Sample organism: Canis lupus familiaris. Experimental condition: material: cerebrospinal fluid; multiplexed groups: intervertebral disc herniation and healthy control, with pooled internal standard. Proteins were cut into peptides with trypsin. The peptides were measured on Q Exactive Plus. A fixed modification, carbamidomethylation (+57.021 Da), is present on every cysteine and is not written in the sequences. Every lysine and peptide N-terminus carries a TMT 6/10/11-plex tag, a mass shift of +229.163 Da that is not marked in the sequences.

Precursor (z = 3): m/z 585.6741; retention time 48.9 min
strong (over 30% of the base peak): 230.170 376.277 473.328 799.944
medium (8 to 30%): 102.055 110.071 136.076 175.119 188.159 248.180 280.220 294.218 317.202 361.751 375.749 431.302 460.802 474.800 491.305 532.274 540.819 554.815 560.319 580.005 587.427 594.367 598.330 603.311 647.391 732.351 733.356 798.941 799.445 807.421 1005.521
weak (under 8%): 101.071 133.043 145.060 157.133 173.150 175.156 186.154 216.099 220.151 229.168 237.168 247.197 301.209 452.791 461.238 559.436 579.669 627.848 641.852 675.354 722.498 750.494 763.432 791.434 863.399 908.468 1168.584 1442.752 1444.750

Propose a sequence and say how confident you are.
{"KYPTCSSPK": "confident, 99%"}

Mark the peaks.
230.17 → whole tag
473.33 → y2
376.28 → y1
294.22 → b1 2+
375.75 → b2 2+
1005.52 → y7
647.39 → y4
587.43 → b1
598.33 → b6 2+
474.80 → b4 2+
807.42 → y5
554.82 → b5 2+
580.01 → p-H2O 3+ 13C
136.08 → Imm-Y
133.04 → Imm-C(cam)
1168.58 → y8
641.85 → b7 2+
750.49 → b2
579.67 → p-H2O 3+
908.47 → y6
237.17 → y2 2+
559.44 → a1
722.50 → a2

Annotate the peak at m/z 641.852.
m/z 641.852 is due to b7 2+, that is, the first 7 residues (KYPTCSS), charge 2+.

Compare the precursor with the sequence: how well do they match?
The calculated m/z is 585.6741, so the error is 0.0 ppm.

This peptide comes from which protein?
Receptor-type tyrosine-protein phosphatase zeta (PTPRZ1, A0A8P0SX60), residues 83 to 91 (shared; other genes: 6).